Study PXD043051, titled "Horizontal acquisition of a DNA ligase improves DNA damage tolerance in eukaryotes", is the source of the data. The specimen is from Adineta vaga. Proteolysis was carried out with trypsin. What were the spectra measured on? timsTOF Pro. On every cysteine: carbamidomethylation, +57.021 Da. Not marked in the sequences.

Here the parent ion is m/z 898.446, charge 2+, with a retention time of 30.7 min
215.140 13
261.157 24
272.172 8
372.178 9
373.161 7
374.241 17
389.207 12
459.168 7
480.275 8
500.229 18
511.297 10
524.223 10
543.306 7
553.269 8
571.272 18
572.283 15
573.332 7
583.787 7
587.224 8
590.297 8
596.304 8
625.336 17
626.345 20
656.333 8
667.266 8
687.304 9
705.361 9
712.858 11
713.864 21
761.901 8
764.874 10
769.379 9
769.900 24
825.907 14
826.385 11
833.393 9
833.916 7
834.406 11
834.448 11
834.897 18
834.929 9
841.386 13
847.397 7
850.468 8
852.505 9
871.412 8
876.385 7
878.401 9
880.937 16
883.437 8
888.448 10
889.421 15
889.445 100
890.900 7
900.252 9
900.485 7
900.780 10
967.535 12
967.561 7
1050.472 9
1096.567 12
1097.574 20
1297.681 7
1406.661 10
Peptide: EELQAEEDKVNHINK [50%]; EELQAEEDKVNHLNK [50%]
Measured neutral mass: 1794.877 Da
Explained peaks, taking the likeliest candidate: 261.157: y2; 372.178: b3; 374.241: y3; 500.229: b4; 511.297: y4; 553.269: b5-H2O; 571.272: b5; 625.336: y5; 712.858: y12++; 833.916: y14++; 852.505: y7; 889.445: precursor-H2O++; 967.535: y8; 1096.567: y9